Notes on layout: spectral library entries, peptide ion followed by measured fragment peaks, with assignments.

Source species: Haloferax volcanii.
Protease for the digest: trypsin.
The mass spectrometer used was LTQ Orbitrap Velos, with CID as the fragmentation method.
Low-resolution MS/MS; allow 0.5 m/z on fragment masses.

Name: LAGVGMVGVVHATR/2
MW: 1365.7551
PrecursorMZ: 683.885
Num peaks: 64
313.31 102 a4
341.18 71
347.24 77 y3
370.34 51
398.38 67 b5
429.25 147
439.23 42
453.37 39
484.38 436 y4
485.49 84 y4 isotope
498.54 53
501.42 66 a6
511.44 47 b6-18
514.05 151 y10(2+)
526.28 43
529.44 136 b6
558.72 51
563.57 56 y11(2+)
564.53 44
574.84 85
583.31 522 y5
584.22 146 y5 isotope
591.95 249 y12(2+)
592.63 118
600.50 75 a7
601.56 39
609.20 39
610.52 134 b7-18
626.06 96
627.77 188 y13(2+)
628.53 106 b7
638.48 40
644.19 92
653.38 79
657.17 77
719.79 73
732.62 46
739.53 999 y7
740.61 336 y7 isotope
753.37 43
771.58 81
772.69 39
775.91 51
778.53 64
783.54 81
784.61 102 b9
785.70 80
799.75 51
807.38 58
810.14 37
820.34 48
838.66 467 y8
839.56 223 y8 isotope
850.09 57
877.17 43
958.96 52
969.70 158 y9
970.71 80 y9 isotope
1020.71 153 b11
1026.65 550 y10
1027.67 148 y10 isotope
1091.80 58 b12
1092.74 43 b12 isotope
1182.75 50 y12
Chance of being right: 99%